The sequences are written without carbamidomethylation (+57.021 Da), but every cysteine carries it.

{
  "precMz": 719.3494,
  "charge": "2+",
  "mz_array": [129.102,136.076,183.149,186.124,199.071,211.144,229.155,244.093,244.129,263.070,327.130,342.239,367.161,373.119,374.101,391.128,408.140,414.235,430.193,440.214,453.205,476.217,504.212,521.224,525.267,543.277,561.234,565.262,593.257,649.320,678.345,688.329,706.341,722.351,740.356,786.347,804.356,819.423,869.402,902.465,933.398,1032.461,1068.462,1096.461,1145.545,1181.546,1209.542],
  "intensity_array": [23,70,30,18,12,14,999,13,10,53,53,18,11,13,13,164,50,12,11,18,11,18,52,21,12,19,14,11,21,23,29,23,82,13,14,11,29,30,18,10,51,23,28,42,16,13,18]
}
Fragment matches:
y2	229.155
b3	391.128
Y immonium	136.076
b2	263.070
b3-CH4SO	327.130
b4	504.212
b8	933.398
int. DEY	408.140
b9	1096.461
b7	804.356
a9	1068.462
b9-CH4SO	1032.461
int. DEYL	521.224
b10	1209.542
y3	342.239
int. GK	186.124
b8-CH4SO	869.402
a4	476.217
b4-CH4SO	440.214
b10-CH4SO	1145.545
b7-CH4SO	740.356
b5	561.234
y2-H2O	211.144
b3-H2O	373.119
a10	1181.546
b3-NH3	374.101
int. DQ	244.093
b2-CH4SO	199.071
int. LGKD	414.235
b7-H2O	786.347
int. GKDE	430.193
int. KD	244.129
Possible peptides:
  M(ox)DQLGKDEYLPL (prob. 0.99)
Chemical formula: C63H100N14O22S
Monoisotopic mass: 1436.6857 Da
Precursor mass error: -1.0 ppm
Intensity explained: 85%
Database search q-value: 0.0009
Source protein: Cyclin-dependent kinase 1 (cdk-1, P34556)
Protein's organism: Caenorhabditis elegans
Observed mass: 1436.684 Da
Residues whose order the peaks leave open: M1-D2, K6-D7, P11-L12

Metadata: Origin (species): Caenorhabditis elegans. Sample conditions: strain: syp-4::ha(ie29); gfp::cosa-1(meIs8); genotype: HA-tagged SYP-4, GFP-tagged COSA-1; material: meiotic nuclei from germline; time: young adult (48 hours after L1); medium: peptone-enriched nematode growth medium with E. coli OP50; treatment: bait: anti-HA antibody (SYP-4::HA); extract: anti-HA immunoprecipitation, in-gel digestion. For digestion, chymotrypsin was used.